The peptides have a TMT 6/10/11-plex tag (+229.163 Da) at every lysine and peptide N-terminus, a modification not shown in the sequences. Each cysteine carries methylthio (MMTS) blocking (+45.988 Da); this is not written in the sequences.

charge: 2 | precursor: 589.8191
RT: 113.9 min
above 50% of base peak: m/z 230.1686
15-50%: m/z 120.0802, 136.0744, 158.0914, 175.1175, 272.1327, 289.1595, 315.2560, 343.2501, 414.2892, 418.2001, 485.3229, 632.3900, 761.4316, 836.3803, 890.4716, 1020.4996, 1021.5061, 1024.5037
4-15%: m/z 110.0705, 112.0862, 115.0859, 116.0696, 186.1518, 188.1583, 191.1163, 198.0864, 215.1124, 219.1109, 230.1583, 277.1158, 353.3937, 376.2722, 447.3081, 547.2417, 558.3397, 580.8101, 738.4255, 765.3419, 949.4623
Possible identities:
* IAAFEEGGR (0.99)
Modified residues: only the fixed ones
Elemental formula: C49[13C]4H84N13[15N]O16
Theoretical neutral mass: 1177.6294 Da
Bond coverage: 7 of 8
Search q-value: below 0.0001
From protein: 1-phosphatidylinositol 4,5-bisphosphate phosphodiesterase beta-3 (Plcb3, Q99JE6)
Marked peaks: 175.1175 is y1+; 289.1595 is y3+; 418.2001 is y4+; 547.2417 is y5+; 765.3419 is y7+; 836.3803 is y8+; 343.2501 is b1+; 414.2892 is b2+; 485.3229 is b3+; 632.3900 is b4+; 761.4316 is b5+; 890.4716 is b6+; 158.0914 is y1-NH3+; 215.1124 is y2-NH3+; 272.1327 is y3-NH3+; 315.2560 is a1+; 580.8101 is p-H2O++; 191.1163 is internal AF-CO; 219.1109 is internal AF; 277.1158 is internal FE; 112.0862 is imm(R-NH3); 120.0802 is imm(F); 230.1686 is intact tag

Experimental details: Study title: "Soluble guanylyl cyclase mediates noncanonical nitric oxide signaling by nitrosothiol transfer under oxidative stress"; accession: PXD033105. The study covers Mus musculus and Rattus norvegicus. For digestion, trypsin was used. MS/MS acquired on Q Exactive HF.